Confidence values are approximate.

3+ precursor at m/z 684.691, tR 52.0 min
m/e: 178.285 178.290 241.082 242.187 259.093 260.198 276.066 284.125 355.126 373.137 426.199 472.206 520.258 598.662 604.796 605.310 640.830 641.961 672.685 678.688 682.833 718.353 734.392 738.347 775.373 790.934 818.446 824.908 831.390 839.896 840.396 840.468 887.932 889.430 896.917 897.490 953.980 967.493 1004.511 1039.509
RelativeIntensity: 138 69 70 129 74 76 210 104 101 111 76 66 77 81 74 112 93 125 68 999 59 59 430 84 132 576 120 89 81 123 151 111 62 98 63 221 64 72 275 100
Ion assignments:
241.08,b2-H2O
242.19,y2-H2O
259.09,b2
260.20,y2
355.13,b3-H2O
373.14,b3
472.21,b4
598.66,y15+++
678.69,p-H2O+++
734.39,y12++
790.93,y13++
831.39,b14-H2O++
840.40,b14++
840.47,y14++
887.93,b15-H2O++
897.49,y15++
Putative IDs:
1. EENVIGHYITDRDHIIK, probability 90%
PTMs: none
Source protein: Oxidoreductase YdhF (ydhF, P76187)
Residues: 92-108
Protein's organism: Escherichia coli
Precursor neutral mass: 2051.051 Da

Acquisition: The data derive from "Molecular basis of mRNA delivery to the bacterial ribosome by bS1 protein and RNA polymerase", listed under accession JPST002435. In terms of species, the sample is from Escherichia coli. Recorded for this sample: fraction: peptide SEC fraction 10. Digestion of the proteins employed trypsin. The peptide ions were fragmented by HCD; the mass spectrometer was Orbitrap Fusion Lumos.